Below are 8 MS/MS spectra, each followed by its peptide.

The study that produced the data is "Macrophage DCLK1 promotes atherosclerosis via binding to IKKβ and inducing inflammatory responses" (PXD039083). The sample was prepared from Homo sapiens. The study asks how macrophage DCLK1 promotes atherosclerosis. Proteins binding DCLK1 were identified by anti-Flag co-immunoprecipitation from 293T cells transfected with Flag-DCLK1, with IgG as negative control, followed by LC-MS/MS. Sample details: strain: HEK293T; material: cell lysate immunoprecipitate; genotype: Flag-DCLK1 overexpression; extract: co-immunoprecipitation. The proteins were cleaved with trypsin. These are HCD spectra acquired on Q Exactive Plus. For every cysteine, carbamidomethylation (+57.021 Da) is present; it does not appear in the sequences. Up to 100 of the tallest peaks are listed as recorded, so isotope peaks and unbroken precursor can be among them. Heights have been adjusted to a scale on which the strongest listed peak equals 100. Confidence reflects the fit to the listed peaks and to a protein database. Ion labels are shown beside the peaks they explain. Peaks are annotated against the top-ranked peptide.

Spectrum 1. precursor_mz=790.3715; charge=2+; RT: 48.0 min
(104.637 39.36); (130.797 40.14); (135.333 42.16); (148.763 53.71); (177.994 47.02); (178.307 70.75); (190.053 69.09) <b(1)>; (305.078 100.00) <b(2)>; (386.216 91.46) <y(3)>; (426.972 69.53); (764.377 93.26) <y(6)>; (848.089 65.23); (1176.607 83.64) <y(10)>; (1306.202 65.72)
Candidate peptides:
1. [+42.0106]-M[+15.9949]DVGELLSYQPNR, highly likely
Matched intensity: 47%
Neutral mass: 1578.728 Da

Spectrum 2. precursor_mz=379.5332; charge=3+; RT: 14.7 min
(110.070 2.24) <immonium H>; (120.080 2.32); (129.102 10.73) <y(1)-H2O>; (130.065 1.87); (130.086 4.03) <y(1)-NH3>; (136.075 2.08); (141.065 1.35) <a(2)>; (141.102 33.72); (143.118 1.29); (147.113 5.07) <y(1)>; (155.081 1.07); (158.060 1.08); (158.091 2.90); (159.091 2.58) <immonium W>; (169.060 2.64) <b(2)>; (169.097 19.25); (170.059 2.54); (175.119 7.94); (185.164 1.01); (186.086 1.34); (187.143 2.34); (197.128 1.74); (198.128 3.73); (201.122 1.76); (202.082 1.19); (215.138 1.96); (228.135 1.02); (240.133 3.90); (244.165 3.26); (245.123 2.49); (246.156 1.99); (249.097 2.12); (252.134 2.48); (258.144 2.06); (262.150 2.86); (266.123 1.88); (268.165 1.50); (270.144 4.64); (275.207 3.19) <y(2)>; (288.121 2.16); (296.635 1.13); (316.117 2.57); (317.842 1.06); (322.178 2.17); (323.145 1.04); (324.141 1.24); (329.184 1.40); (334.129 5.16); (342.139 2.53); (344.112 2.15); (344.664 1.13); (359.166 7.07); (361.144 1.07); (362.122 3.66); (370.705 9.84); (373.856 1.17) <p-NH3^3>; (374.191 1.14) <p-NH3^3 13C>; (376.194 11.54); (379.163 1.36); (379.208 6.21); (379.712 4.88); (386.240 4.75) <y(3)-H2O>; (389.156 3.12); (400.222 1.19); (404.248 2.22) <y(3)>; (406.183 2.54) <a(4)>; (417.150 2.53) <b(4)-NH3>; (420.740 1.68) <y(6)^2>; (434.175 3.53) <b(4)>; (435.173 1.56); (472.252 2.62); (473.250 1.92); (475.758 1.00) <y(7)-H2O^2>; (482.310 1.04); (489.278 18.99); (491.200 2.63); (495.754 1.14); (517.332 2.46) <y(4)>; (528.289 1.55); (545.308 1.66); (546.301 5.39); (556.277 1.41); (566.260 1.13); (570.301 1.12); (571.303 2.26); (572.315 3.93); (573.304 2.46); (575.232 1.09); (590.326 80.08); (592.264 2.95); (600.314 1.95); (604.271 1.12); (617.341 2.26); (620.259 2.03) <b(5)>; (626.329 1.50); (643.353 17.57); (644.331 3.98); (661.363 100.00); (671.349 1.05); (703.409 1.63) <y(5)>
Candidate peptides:
1. [-17.0265]-QGQHWLEKK, highly likely
Matched intensity: 11%
Neutral mass: 1135.578 Da

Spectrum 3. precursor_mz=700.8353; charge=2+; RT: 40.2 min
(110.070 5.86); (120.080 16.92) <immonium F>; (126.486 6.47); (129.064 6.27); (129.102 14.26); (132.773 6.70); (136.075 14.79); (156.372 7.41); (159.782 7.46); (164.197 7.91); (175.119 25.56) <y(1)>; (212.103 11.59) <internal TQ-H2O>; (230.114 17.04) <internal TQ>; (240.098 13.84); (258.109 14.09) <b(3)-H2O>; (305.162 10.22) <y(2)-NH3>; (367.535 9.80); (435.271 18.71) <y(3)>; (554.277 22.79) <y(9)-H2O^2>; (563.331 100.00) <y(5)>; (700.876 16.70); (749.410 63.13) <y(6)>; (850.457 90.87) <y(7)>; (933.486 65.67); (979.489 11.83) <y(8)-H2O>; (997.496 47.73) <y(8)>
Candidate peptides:
1. SSTQM[+15.9949]TWGALFR, almost certain
Matched intensity: 71%
Neutral mass: 1399.656 Da

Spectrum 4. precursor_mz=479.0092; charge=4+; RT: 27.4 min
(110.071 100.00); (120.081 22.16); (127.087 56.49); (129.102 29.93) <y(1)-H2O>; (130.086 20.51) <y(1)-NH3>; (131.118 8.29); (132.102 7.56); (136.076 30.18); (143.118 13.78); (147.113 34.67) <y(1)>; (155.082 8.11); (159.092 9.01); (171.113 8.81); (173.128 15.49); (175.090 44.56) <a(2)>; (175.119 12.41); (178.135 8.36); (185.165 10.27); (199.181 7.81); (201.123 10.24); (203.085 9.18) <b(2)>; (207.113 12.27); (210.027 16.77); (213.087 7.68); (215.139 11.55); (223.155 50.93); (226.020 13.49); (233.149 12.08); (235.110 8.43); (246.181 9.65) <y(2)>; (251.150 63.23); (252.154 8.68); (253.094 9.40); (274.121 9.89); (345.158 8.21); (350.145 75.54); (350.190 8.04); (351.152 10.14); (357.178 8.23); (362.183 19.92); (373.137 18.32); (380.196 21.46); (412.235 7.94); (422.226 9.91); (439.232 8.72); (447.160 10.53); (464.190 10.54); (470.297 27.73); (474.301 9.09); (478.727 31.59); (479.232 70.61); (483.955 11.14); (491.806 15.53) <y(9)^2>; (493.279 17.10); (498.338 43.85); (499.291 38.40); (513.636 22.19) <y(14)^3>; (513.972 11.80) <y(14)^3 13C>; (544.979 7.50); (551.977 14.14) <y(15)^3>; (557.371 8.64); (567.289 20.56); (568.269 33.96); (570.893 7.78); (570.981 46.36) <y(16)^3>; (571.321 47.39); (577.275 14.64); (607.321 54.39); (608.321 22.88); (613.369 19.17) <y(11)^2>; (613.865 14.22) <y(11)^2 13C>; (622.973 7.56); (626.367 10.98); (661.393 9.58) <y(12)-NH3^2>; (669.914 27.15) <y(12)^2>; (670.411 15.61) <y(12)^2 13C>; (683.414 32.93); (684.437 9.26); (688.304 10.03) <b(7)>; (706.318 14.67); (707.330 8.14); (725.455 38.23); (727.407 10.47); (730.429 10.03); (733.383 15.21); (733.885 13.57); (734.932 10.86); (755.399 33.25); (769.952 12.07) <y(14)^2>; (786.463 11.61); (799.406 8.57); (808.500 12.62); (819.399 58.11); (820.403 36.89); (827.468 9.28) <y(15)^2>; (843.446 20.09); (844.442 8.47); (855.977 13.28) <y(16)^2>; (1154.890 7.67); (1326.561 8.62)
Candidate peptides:
1. AMGDAEIKDGERLPLAVK, highly likely
Matched intensity: 19%
Neutral mass: 1912.008 Da

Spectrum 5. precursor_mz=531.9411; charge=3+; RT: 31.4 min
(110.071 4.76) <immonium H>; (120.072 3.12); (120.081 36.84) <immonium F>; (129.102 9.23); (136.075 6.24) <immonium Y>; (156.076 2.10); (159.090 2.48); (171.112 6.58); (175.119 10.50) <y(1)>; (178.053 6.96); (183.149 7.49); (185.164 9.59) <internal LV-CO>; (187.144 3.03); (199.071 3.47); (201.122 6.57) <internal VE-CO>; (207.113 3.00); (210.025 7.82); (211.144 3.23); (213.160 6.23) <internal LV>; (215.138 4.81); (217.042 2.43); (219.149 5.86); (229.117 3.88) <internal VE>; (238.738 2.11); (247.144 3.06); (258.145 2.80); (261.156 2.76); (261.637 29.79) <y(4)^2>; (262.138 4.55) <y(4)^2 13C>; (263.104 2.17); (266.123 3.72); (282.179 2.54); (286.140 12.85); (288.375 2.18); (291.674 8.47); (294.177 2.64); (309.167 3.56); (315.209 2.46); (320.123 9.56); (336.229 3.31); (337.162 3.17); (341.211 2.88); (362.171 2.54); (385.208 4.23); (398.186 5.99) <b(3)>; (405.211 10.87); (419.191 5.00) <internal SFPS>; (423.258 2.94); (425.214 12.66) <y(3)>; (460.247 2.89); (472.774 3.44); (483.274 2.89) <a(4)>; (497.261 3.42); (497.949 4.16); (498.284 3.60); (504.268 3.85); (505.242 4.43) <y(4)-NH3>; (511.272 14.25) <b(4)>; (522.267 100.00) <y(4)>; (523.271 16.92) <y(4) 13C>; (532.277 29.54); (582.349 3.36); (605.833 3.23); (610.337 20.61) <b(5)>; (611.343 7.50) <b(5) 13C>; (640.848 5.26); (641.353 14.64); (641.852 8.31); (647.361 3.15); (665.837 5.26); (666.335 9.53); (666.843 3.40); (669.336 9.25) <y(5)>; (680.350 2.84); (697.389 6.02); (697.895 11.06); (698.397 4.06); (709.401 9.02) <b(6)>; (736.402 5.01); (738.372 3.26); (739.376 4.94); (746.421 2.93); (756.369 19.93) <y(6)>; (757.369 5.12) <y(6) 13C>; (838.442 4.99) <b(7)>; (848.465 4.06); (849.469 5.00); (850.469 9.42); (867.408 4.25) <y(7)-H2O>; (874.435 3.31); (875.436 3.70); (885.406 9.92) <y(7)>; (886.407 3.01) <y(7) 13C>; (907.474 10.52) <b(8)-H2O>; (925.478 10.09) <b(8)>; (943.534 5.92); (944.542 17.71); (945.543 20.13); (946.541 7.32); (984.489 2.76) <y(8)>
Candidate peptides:
1. LM[+15.9949]HLVVESFPSYR, almost certain
Matched intensity: 51%
Neutral mass: 1592.801 Da

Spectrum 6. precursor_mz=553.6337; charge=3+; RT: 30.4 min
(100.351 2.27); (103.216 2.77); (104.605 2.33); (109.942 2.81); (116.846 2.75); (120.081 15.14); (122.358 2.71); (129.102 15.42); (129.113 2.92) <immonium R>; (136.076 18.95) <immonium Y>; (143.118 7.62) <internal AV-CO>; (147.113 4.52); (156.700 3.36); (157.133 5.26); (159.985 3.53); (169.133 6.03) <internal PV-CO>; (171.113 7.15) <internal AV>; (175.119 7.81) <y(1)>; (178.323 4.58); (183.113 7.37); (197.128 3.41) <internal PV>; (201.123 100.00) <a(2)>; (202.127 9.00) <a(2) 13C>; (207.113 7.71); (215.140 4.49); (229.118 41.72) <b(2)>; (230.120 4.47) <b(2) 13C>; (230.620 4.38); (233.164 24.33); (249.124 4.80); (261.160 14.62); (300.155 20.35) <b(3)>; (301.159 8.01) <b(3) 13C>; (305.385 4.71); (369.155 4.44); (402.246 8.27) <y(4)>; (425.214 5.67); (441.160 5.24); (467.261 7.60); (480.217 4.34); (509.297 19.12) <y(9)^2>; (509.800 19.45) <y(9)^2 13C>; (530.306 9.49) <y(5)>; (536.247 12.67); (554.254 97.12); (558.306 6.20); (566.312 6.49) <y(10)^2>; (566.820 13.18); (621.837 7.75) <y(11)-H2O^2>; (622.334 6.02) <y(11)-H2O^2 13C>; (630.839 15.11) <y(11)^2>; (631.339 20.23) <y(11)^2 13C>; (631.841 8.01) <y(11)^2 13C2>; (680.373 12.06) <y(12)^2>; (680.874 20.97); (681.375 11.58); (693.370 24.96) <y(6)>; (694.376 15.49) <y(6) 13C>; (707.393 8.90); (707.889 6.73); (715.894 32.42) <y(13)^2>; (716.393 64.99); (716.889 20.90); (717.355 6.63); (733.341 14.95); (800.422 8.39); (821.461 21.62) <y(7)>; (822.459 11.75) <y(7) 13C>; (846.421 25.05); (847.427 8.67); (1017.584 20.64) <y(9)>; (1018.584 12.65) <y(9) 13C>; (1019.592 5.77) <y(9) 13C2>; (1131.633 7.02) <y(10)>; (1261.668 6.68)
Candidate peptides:
1. DLAVENPVKYQGLGR, almost certain
Matched intensity: 51%
Neutral mass: 1657.879 Da

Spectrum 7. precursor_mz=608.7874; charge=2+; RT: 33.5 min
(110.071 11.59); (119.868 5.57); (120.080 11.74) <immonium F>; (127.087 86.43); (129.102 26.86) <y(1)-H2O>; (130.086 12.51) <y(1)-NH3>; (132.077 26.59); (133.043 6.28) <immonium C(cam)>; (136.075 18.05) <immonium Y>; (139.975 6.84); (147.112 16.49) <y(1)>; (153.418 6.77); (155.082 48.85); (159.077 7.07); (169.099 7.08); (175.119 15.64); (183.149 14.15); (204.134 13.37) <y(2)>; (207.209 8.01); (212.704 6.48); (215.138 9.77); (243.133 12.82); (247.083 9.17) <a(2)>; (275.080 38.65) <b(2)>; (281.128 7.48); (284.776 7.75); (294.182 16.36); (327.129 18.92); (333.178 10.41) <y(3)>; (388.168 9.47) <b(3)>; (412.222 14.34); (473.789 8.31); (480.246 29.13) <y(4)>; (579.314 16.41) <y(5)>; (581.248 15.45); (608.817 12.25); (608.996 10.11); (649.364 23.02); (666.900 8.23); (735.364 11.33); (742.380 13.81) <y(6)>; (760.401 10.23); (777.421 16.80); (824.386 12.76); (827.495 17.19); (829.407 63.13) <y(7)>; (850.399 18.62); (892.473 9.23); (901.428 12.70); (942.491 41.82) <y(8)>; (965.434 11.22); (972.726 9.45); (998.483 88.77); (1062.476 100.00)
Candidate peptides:
1. NCISYVFEGK, almost certain
Matched intensity: 31%
Neutral mass: 1215.560 Da

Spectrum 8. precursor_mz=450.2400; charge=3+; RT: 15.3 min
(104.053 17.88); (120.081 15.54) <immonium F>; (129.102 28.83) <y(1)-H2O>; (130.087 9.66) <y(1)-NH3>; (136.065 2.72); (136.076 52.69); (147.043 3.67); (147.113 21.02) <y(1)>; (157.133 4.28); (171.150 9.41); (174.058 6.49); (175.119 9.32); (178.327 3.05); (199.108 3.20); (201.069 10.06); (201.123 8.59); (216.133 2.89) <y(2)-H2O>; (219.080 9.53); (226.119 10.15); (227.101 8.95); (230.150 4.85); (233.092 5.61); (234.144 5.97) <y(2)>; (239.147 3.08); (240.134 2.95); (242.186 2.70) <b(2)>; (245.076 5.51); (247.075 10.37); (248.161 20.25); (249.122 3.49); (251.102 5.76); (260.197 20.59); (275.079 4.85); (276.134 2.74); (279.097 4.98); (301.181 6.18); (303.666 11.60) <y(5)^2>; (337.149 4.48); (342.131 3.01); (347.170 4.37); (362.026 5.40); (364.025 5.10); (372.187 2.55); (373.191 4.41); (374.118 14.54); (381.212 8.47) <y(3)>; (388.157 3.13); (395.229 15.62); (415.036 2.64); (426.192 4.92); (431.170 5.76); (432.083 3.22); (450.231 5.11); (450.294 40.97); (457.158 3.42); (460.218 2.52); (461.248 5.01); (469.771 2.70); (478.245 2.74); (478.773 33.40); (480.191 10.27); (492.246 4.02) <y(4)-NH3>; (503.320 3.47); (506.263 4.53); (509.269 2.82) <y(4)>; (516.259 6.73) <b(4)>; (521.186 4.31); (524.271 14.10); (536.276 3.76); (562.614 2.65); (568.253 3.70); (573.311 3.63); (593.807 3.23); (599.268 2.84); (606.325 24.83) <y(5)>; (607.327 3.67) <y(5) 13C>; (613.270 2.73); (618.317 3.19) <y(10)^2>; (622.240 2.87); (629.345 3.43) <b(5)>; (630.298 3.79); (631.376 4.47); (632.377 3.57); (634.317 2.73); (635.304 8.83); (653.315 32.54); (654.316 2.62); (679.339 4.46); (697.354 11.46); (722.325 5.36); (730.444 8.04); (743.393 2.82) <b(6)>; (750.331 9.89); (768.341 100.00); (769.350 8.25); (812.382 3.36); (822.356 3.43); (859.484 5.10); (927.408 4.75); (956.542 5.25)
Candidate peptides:
1. IKNCLNPQFSK, almost certain
Matched intensity: 18%
Neutral mass: 1347.698 Da